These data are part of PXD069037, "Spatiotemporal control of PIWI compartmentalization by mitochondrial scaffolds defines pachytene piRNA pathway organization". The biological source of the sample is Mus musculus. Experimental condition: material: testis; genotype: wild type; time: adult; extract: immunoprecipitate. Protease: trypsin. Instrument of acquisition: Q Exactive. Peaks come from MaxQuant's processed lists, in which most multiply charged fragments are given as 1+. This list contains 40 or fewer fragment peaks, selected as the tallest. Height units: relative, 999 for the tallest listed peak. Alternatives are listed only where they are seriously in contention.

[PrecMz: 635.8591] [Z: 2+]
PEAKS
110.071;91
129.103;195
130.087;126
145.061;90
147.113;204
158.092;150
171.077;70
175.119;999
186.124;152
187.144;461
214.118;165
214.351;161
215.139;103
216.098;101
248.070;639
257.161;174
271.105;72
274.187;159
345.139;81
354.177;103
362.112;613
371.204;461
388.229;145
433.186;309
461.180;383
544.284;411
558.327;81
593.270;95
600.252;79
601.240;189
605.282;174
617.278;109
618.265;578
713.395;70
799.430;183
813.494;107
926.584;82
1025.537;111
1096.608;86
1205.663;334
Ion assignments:
147.113,y1+
558.327,y6+
813.494,y8+
926.584,y9+
145.061,b2+
216.098,b3+
345.139,b4+
713.395,b7+
1025.537,b11+
129.103,y1-H2O+
130.087,y1-NH3+
Interpretation: SGAELVRPGASVK, very likely, 90%
PTMs: none; Molecular formula: C54H95N17O18; Calculated monoisotopic mass: 1269.7041 Da; Intensity explained: 14%; Backbone bonds with an ion: 7 of 12; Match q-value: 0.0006; Stretches of unproven order: S1-G2, V6-R7, P8-S11